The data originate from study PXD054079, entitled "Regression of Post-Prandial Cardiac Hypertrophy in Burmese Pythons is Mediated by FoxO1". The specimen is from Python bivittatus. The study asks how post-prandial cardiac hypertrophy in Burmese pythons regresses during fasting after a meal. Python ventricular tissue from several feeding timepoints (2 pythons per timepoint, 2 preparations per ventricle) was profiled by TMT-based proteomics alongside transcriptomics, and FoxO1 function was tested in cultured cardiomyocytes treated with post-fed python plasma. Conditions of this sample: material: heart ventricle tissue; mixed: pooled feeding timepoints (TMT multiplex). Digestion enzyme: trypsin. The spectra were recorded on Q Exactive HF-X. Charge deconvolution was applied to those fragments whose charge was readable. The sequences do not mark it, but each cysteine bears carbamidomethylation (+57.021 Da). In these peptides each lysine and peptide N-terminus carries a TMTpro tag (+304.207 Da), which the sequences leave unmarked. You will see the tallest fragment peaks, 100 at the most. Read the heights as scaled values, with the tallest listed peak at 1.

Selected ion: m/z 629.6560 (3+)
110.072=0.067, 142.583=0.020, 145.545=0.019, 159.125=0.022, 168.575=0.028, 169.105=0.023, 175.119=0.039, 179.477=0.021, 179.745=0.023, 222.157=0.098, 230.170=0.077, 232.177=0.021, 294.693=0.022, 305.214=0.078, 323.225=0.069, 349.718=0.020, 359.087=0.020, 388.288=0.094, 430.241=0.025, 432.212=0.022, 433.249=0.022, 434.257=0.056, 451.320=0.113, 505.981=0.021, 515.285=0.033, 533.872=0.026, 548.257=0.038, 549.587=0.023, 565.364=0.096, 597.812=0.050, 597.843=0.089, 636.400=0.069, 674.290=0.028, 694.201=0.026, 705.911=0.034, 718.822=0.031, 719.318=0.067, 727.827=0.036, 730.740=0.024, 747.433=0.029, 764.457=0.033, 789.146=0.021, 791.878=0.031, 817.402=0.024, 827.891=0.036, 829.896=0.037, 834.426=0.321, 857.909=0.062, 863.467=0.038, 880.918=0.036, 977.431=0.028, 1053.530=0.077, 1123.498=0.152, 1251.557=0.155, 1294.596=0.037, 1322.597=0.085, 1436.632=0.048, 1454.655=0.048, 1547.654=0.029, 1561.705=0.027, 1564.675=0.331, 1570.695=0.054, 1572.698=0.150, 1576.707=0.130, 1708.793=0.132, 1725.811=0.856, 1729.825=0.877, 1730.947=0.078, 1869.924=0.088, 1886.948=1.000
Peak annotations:
- 451.320: y1 +K
- 565.364: y2 +N
- 636.400: y3 +A
- 764.457: y4 +Q
- 1053.530: y6 +CE
- 434.257: b1 +E
- 834.426: b4 +RED
- 1123.498: b6 +CE
- 1251.557: b7 +Q
- 1322.597: b8 +A
- 1436.632: b9 +N
- 718.822: b9++
- 747.433: y4-NH3
- 817.402: b4-NH3
- 977.431: b5-NH3
- 1294.596: a8
- 1886.948: precursor
- 305.214: tag ion
Candidate: EREDCEQANK (99%)
Calculated monoisotopic mass: 1885.9449 Da; Matched intensity: 36%; From protein: ERO1-like protein beta (ERO1B, A0A9F2R347); Residues: 129-138; Taxon: Python bivittatus; Observed mass: 1885.946 Da; Order not fixed by the main ion series: R2-D4, C5-E6